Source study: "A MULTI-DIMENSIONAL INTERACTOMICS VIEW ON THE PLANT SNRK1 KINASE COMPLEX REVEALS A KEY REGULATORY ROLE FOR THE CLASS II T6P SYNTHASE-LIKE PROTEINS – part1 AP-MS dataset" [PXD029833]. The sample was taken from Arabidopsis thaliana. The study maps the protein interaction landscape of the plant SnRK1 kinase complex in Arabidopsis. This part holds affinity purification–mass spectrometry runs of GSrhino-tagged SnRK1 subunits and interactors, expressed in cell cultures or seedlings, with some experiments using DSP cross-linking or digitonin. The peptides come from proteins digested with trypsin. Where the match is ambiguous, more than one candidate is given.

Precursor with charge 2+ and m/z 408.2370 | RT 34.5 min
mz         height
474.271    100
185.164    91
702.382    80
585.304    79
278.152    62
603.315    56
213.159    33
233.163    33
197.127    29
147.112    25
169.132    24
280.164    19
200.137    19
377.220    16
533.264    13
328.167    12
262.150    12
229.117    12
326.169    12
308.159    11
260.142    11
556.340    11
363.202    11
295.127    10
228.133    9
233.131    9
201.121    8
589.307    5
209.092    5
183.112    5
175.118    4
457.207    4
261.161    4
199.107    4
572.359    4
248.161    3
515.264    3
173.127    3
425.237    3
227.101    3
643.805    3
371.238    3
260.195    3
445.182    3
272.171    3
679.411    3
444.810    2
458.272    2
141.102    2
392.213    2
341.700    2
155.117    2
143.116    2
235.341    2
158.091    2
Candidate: IVEPVMK
Match confidence: very strong, 99%
Formula: C37H66N8O10S | Intensity explained: 76% | Bonds covered: 6 of 6 | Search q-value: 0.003 | Precursor neutral mass: 814.459 Da | Order not fixed by the main ion series: none
Labelled peaks:
474.271	y4+
185.164	a2+
702.382	y6+
585.304	y5-H2O+
278.152	y2+
603.315	y5+
213.159	b2+
197.127	int(PV)
147.112	y1+
169.132	int(PV-CO)
377.220	y3+
328.167	int(PVM)
229.117	int(VE)
326.169	int(VEP)
308.159	int(VEP-H2O)
260.142	y2-H2O+
201.121	int(VE-CO)
209.092	int(EP-H2O)
457.207	int(EPVM)
199.107	int(EP-CO)
425.237	int(VEPV)
227.101	int(EP)